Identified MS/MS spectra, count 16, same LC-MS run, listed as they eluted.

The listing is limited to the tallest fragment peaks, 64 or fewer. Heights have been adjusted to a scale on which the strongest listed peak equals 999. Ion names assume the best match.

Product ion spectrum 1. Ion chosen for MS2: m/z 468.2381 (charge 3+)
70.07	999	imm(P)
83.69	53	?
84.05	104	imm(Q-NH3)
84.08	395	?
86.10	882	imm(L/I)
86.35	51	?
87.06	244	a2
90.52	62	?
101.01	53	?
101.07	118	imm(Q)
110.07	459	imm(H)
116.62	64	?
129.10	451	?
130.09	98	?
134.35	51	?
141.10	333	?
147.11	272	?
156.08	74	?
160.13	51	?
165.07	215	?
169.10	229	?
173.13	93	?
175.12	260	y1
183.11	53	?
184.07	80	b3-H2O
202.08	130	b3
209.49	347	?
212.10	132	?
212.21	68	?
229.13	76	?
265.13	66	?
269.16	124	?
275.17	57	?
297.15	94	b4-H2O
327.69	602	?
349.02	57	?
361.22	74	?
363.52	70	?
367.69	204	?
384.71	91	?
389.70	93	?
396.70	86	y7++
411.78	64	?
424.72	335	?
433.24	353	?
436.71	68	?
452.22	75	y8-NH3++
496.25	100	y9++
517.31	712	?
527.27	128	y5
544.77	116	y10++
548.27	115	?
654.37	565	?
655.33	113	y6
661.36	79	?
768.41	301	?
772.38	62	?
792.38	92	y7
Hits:
  GGSLPAQHQAHGSR (99%)
Formula: C57H91N23O19 | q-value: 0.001

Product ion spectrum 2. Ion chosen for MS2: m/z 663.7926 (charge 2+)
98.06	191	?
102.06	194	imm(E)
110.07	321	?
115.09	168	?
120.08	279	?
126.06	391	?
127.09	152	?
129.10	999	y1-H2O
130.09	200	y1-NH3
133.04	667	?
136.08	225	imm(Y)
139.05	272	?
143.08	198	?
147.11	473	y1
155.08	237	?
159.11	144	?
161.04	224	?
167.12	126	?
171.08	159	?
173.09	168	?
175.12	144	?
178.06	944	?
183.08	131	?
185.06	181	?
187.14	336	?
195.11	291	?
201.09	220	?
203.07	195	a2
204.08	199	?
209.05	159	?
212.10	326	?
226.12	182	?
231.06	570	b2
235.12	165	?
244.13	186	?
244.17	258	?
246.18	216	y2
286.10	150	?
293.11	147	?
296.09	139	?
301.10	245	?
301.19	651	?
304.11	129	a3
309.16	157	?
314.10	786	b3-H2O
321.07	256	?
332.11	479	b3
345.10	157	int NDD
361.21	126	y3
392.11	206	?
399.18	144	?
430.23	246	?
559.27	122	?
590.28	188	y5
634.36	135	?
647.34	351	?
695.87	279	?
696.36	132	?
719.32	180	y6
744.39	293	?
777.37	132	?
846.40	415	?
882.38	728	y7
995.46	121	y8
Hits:
  DDTIYENDDVK (99%)
Formula: C55H83N13O25 | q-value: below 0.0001

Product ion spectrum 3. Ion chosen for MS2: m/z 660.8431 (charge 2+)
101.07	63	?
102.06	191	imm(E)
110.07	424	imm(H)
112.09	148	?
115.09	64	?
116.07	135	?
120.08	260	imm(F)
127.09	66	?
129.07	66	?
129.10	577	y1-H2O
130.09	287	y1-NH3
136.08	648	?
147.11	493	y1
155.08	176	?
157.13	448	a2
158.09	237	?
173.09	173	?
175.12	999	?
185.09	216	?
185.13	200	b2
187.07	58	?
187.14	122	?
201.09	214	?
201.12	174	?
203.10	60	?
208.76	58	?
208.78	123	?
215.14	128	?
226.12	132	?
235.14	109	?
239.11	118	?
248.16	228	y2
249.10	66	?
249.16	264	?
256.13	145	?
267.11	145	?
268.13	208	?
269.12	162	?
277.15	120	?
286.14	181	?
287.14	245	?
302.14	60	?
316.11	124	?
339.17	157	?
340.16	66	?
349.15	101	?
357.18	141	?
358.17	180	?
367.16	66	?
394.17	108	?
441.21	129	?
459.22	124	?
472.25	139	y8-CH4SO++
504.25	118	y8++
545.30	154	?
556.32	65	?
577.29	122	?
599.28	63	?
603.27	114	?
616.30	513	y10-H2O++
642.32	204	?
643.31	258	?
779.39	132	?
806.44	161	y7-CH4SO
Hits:
  ALEHTNIM[Oxidation]FTK (99%)
Formula: C58H93N15O18S | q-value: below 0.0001

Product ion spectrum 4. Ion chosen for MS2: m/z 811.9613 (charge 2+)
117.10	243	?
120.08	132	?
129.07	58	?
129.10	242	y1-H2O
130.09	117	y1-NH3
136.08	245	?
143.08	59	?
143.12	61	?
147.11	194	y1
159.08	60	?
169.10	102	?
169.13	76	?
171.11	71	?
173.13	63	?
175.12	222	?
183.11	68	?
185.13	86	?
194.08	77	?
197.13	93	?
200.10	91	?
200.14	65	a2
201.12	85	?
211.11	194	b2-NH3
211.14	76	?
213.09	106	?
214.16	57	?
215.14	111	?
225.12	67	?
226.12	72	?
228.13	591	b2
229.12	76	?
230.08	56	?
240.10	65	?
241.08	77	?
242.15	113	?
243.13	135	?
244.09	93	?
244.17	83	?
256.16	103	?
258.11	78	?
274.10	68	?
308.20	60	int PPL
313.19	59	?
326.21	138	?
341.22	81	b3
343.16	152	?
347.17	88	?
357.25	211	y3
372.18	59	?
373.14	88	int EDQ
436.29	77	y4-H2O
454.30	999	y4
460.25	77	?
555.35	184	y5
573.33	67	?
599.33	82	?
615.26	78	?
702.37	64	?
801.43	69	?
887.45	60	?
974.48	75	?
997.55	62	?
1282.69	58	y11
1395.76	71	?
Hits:
  VQLEDQEIITPPLK (90%)
Formula: C73H123N17O24 | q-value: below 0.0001

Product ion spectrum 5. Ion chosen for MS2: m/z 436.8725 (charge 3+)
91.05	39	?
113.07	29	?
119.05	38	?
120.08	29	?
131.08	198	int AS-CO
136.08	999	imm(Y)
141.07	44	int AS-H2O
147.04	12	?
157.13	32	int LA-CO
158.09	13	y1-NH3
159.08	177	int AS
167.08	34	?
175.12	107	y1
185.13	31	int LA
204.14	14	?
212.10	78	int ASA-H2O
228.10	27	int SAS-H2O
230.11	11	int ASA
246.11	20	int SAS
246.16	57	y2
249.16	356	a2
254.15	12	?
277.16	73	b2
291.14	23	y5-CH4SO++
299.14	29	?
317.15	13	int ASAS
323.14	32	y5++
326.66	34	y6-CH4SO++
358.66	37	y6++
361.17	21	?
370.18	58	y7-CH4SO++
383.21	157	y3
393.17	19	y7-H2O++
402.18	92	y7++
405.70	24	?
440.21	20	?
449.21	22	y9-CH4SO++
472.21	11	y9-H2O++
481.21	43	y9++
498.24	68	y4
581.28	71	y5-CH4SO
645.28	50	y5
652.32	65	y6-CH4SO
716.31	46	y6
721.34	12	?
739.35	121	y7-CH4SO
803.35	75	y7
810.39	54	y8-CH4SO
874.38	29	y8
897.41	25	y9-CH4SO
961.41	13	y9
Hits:
  YLASASAM[Oxidation]DHAR (99%)
Formula: C54H85N17O19S | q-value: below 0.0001

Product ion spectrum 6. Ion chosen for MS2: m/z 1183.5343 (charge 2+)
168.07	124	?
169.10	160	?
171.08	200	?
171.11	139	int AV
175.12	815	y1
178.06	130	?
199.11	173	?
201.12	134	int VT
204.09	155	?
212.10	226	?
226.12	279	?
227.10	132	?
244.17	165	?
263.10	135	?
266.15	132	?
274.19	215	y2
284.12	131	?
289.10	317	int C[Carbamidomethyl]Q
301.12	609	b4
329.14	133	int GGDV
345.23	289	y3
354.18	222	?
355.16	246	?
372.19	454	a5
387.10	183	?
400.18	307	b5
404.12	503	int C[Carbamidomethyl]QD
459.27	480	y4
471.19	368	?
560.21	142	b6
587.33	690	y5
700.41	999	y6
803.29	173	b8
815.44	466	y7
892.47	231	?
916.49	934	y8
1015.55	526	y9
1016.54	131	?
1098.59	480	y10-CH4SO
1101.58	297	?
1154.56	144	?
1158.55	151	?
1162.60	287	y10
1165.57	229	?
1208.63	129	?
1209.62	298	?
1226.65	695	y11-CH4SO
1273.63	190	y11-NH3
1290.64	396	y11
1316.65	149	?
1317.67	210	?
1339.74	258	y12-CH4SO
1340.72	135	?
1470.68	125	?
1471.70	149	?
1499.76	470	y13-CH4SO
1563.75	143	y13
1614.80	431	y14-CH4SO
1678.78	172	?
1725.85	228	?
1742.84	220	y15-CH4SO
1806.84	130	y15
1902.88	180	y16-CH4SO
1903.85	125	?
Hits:
  AGGDVC[Carbamidomethyl]QDC[Carbamidomethyl]IQM[Oxidation]VTDIQNAVR (99%)
Formula: C93H156N30O36S3 | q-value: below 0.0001

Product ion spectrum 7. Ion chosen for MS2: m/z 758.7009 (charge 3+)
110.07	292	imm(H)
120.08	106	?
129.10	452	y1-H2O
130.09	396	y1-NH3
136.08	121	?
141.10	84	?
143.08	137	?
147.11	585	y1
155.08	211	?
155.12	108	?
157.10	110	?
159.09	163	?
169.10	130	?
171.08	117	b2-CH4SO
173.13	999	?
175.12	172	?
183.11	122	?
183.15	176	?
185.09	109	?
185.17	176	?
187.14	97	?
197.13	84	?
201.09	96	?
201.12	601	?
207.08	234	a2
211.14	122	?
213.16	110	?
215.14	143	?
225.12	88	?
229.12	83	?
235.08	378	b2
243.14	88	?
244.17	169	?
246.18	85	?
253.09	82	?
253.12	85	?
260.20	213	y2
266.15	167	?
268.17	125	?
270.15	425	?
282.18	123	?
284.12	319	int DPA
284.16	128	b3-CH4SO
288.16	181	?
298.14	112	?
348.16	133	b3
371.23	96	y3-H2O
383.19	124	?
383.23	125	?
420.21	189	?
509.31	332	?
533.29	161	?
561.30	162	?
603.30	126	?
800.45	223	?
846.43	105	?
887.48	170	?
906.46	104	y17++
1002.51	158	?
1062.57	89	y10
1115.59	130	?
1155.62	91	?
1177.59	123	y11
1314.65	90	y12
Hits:
  M[Oxidation]SLDPADLTHDTTGLTAEELK (90%)
Formula: C95H156N24O38S | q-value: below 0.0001

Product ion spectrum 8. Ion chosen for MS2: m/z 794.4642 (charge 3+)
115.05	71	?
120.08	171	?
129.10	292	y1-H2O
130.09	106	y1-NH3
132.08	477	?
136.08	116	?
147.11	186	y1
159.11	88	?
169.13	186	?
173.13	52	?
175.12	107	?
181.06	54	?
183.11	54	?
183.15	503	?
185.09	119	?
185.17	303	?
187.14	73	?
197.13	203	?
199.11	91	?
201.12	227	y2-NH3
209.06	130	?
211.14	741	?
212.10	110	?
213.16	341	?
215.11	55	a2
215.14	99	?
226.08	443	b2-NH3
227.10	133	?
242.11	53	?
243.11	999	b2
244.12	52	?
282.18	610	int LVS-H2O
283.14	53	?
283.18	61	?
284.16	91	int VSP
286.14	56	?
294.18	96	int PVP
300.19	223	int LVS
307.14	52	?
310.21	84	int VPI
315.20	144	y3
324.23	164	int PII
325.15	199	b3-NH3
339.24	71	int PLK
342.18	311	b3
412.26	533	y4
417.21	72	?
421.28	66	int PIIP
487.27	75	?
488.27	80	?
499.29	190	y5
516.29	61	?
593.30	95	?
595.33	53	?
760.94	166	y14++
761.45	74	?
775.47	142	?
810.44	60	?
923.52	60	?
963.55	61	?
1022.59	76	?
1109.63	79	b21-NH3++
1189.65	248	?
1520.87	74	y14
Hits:
  NQVPIIPVPLKDQDLLVSPPAK (90%)
Formula: C110H185N27O31 | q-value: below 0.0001

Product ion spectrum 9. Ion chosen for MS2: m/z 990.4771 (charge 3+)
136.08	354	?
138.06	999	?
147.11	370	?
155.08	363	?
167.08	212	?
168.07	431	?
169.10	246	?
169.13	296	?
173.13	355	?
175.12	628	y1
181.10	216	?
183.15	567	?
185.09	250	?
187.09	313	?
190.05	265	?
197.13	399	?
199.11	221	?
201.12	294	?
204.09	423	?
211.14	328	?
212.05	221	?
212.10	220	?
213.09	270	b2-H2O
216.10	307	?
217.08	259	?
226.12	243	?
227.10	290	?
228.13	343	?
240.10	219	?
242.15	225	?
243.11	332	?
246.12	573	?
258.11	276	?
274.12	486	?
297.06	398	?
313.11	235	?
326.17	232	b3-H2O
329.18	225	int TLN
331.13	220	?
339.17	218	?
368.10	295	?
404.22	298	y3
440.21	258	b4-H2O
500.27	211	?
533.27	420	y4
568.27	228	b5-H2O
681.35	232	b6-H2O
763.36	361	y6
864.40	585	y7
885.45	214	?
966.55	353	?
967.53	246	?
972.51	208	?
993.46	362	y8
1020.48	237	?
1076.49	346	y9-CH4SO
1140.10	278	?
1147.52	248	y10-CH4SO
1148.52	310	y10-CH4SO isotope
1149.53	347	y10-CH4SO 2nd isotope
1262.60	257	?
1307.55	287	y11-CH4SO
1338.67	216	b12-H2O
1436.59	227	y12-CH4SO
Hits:
  ETLNQLQSLQNSLEC[Carbamidomethyl]AM[Oxidation]ETTEEQTR (90%)
Formula: C118H197N35O50S2 | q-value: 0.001

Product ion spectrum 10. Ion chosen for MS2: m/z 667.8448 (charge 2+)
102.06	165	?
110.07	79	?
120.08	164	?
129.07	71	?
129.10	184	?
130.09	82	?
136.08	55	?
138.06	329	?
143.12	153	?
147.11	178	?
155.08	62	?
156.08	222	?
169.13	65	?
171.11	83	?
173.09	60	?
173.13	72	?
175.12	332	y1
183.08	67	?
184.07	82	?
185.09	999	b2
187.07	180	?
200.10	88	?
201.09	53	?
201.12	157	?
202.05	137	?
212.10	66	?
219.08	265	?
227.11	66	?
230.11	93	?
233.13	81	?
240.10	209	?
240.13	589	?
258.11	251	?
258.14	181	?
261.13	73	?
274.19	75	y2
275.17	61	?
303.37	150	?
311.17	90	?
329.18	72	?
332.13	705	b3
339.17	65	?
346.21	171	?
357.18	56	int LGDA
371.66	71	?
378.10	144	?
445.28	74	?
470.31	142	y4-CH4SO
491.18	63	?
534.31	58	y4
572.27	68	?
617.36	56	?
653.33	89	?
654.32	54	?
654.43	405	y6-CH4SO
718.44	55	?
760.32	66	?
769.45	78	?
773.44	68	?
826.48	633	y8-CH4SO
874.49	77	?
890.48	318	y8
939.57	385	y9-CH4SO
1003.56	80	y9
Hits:
  [Acetyl]-AAM[Oxidation]LGDAIM[Oxidation]LVR (99%)
Formula: C56H99N15O18S2 | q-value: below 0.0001

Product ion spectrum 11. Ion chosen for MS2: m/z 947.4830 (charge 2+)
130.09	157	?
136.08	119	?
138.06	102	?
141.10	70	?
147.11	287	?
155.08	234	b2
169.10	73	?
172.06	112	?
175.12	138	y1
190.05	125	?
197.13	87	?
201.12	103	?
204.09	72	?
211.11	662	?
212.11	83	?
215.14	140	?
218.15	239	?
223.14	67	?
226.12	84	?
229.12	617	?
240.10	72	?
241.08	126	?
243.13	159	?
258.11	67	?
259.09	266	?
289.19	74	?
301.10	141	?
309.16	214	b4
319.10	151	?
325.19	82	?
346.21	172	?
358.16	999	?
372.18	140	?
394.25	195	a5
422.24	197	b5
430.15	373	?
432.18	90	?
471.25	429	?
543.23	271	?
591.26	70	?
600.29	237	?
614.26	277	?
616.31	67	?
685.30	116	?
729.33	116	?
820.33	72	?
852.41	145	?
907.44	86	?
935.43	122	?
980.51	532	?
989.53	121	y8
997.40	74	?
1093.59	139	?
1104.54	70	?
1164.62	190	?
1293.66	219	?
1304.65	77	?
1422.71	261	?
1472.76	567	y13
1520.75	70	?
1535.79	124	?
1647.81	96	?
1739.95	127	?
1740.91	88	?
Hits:
  GPPGLPASLDEELQTTLR (90%)
Formula: C82H136N22O29 | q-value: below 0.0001

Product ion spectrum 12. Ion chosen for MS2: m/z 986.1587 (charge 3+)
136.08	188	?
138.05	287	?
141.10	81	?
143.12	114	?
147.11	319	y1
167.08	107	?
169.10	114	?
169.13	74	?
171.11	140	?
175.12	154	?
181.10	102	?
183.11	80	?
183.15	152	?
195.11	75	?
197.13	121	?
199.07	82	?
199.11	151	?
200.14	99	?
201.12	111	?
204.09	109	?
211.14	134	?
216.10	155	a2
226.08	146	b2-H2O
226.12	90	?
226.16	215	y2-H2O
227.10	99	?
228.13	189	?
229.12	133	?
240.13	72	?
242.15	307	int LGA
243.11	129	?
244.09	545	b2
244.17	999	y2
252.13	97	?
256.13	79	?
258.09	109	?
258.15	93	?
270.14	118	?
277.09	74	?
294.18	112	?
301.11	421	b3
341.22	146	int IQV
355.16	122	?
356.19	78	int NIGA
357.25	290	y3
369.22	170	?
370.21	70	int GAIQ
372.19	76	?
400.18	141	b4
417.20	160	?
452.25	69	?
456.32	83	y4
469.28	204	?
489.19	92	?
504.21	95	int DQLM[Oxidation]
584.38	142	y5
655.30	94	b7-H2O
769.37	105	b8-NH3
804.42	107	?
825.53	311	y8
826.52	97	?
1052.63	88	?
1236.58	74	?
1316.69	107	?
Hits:
  NEGVSSVLLGASSADQLM[Oxidation]ENIGAIQVLPK (90%)
Formula: C126H214N34O45S | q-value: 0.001

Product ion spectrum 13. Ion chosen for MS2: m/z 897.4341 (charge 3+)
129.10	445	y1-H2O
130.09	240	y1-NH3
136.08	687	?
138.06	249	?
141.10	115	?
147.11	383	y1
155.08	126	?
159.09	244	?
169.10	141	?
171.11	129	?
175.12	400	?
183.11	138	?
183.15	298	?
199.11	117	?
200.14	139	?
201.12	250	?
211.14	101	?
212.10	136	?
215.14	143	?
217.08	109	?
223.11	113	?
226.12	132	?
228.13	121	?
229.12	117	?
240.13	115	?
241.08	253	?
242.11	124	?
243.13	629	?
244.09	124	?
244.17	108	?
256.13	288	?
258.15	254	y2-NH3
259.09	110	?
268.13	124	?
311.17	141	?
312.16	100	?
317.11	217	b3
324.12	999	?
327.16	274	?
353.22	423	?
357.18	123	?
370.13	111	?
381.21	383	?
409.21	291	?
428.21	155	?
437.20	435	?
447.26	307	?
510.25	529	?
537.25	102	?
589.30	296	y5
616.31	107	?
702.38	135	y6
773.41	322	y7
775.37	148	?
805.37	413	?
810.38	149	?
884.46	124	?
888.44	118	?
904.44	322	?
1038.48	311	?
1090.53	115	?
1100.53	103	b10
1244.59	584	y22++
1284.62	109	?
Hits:
  DSNIDLTIVEDEEEESVALDQAQK (90%)
Formula: C111H180N28O49 | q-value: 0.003

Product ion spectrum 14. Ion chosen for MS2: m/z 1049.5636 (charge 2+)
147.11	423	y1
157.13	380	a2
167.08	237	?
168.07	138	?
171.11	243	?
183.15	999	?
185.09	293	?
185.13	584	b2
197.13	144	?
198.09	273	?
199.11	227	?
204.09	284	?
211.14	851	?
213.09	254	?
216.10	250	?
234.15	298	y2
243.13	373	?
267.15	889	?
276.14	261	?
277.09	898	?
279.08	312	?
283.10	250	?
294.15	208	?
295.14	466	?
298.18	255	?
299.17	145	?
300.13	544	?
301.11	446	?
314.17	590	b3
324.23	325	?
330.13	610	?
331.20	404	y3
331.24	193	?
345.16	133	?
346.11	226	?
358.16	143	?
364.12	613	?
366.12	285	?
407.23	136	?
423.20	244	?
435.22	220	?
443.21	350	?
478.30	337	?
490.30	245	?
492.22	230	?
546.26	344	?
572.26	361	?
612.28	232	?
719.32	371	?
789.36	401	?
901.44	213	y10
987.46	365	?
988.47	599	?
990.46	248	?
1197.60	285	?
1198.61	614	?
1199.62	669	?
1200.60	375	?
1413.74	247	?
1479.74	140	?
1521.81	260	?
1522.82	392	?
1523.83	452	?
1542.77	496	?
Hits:
  ALELEPGAGLFVAQAGGADPSK (90%)
Formula: C93H148N24O31 | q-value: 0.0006

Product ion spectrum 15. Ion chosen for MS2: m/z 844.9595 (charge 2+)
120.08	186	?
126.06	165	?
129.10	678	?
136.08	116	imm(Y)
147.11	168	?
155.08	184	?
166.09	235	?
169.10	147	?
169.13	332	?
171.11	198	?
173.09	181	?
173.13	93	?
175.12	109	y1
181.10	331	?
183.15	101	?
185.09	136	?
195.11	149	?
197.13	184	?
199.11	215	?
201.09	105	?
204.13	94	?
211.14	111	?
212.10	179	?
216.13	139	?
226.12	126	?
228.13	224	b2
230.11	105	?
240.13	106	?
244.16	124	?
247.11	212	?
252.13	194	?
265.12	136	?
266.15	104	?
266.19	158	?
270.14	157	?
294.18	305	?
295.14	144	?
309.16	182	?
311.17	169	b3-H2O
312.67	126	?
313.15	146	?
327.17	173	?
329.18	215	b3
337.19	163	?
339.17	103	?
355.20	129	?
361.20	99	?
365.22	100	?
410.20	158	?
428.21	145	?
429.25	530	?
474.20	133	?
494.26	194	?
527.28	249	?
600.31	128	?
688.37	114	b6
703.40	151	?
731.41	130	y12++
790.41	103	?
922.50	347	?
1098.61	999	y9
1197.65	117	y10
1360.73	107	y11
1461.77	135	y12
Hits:
  VQTYVPWITQQIGR (90%)
Formula: C78H121N21O21 | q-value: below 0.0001

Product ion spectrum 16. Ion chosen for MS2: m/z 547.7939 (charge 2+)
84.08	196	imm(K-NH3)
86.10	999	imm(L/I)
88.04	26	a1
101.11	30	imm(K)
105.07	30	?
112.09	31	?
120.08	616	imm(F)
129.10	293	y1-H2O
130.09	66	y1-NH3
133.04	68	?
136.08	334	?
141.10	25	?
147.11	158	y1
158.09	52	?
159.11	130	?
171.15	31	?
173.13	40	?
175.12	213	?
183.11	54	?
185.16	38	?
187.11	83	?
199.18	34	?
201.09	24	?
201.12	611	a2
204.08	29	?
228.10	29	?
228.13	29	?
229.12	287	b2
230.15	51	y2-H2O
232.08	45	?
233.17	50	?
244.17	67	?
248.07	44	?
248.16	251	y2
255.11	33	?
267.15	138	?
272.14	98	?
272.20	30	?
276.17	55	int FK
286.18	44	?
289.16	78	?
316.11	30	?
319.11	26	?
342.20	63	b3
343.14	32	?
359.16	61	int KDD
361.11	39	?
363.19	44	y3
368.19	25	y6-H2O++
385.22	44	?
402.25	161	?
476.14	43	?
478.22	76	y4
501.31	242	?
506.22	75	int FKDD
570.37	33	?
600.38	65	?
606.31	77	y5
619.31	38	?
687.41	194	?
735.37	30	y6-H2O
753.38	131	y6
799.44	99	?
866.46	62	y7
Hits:
  DLLFKDDTK (99%)
Formula: C49H79N11O17 | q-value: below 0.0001
Further peaks fit a co-eluting peptide: LSC[Carbamidomethyl]AEDYLSVVLNR/3 at m/z 546.94, with y1 (175.12), y2 (289.16), y3 (402.25), y4 (501.31), y5 (600.38), y6 (687.41)

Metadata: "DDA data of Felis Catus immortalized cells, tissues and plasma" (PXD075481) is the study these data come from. Material from Felis catus was analysed. Tissue homogenized in 8 M urea, reduced (TCEP), alkylated (iodoacetamide), trypsin digested, C18 cleaned; nanoLC DDA on Q Exactive HF, mostly 4 h gradients, three replicate runs per tissue. Cleavage enzyme: trypsin. Which instrument and fragmentation? Q Exactive HF and HCD.